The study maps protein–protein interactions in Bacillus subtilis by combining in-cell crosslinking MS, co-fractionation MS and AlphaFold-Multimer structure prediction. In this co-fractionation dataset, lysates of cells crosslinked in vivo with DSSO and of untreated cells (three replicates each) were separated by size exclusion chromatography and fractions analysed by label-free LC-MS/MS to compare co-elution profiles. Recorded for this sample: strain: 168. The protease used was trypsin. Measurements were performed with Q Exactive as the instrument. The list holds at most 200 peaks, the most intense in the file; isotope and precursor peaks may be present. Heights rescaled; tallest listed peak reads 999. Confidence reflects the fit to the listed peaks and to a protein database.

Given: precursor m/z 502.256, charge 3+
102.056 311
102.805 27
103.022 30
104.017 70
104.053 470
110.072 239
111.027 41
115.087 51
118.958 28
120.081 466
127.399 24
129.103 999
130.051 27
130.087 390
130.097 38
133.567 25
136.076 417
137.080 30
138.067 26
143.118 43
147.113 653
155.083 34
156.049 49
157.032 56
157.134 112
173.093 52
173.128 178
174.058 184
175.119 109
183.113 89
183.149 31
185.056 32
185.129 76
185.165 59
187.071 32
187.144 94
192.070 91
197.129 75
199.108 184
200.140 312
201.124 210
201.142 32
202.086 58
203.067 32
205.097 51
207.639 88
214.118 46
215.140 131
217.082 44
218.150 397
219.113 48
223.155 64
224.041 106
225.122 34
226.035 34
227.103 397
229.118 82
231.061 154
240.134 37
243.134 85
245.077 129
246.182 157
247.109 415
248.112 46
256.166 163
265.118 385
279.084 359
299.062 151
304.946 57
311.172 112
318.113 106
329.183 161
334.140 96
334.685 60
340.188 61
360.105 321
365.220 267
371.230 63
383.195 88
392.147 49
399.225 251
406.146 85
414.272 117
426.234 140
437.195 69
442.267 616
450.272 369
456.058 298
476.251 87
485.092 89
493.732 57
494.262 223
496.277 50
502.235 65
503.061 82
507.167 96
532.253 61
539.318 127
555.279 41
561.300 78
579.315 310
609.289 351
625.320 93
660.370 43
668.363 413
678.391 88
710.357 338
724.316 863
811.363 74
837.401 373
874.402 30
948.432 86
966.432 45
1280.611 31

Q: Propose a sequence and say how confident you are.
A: AKELPELDDEFAK
ID confidence: 99%

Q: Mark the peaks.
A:
* 147.11 = y(1)
* 218.15 = y(2)
* 365.22 = y(3)
* 183.11 = y(3)^2
* 494.26 = y(4)
* 609.29 = y(5)
* 724.32 = y(6)
* 837.40 = y(7)
* 532.25 = y(9)^2
* 200.14 = b(2)
* 329.18 = b(3)
* 442.27 = b(4)
* 539.32 = b(5)
* 668.36 = b(6)
* 334.69 = b(6)^2
* 129.10 = y(1)-H2O
* 130.09 = y(1)-NH3
* 201.12 = y(2)-NH3
* 476.25 = y(4)-H2O
* 948.43 = y(8)-H2O
* 311.17 = b(3)-H2O
* 414.27 = a(4)
* 340.19 = internal-ELP
* 360.11 = internal-DDE
* 371.23 = internal-KEL
* 392.15 = internal-DEF
* 102.06 = immonium E
* 120.08 = immonium F
* 201.14 = b(2)+i

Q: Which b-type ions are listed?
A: b2, b3, b4, b5 and b6.

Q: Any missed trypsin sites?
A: 1, namely after K2.

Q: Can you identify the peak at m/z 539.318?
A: The peak at m/z 539.318 is b(5): the first 5 residues (AKELP), charge 1+.

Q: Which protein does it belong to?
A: Trigger factor (tig, P80698), residues 244 to 256.